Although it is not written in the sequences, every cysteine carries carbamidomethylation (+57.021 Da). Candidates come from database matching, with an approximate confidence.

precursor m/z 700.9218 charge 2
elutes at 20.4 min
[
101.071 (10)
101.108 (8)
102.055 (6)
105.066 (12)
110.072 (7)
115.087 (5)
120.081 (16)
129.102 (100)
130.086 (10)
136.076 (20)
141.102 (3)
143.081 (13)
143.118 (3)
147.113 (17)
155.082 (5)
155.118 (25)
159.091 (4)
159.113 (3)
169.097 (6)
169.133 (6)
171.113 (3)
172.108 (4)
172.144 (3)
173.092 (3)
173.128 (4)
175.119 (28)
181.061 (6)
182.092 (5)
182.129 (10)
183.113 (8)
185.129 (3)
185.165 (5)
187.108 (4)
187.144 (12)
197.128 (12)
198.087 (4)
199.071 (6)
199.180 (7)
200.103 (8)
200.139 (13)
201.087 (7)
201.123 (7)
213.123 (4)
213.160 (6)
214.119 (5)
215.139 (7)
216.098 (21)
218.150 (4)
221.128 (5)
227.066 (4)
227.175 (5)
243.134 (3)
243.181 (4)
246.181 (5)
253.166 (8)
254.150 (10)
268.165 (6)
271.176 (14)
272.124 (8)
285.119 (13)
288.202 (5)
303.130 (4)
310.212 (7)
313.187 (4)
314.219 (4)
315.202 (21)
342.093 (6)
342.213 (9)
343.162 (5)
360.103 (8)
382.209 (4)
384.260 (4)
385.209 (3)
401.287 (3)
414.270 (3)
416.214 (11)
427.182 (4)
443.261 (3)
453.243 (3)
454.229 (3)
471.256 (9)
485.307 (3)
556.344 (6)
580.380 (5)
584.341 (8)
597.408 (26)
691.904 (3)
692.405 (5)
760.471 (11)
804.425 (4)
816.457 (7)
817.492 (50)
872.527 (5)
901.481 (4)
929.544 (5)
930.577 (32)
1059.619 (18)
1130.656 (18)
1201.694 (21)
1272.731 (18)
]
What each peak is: y1 (175.119) | y2 (288.202) | y3 (401.287) | y5 (597.408) | y6 (760.471) | y7 (817.492) | y8 (930.577) | y9 (1059.619) | y10 (1130.656) | y11 (1201.694) | y12 (1272.731) | b2 (200.139) | b3 (271.176) | b4 (342.213) | b5 (471.256) | b6 (584.341) | b8 (804.425) | b9 (901.481) | y3-NH3 (384.260) | y5-NH3 (580.380) | b2-H2O (182.129) | b2-NH3 (183.113) | b3-H2O (253.166) | b3-NH3 (254.150) | b5-H2O (453.243) | b5-NH3 (454.229) | a1 (101.108) | a2 (172.144) | a3 (243.181) | a4 (314.219) | a5 (443.261) | a6 (556.344) | parent-NH3²⁺ (692.405) | int AA-CO (115.087) | int AA (143.081) | int LG-CO (143.118) | int PV-CO (169.133) | int LG (171.113) | int AE-CO (173.092) | int VI-CO (185.165) | int PV (197.128) | int II-CO (199.180) | int AE (201.087) | int VI (213.160) | int AAA (214.119) | int EL-CO (215.139) | int II (227.175) | int EL (243.134) | int AAE (272.124) | int PVI (310.212) | int AAAE (343.162) | int AAEL (385.209) | Imm-E (102.055) | Imm-Y (136.076)
Leading candidate: KAAAELGYPVIIR
Assignment confidence: high
Chemical formula: C65H109N17O17
Monoisotopic mass: 1399.8187 Da
Intensity explained: 54%
Cleavages seen: 12 of 12
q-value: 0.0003
Observed mass: 1399.829 Da

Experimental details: Peptides were generated by digestion with trypsin. For these measurements the instrument was Q Exactive and fragmentation was done by HCD.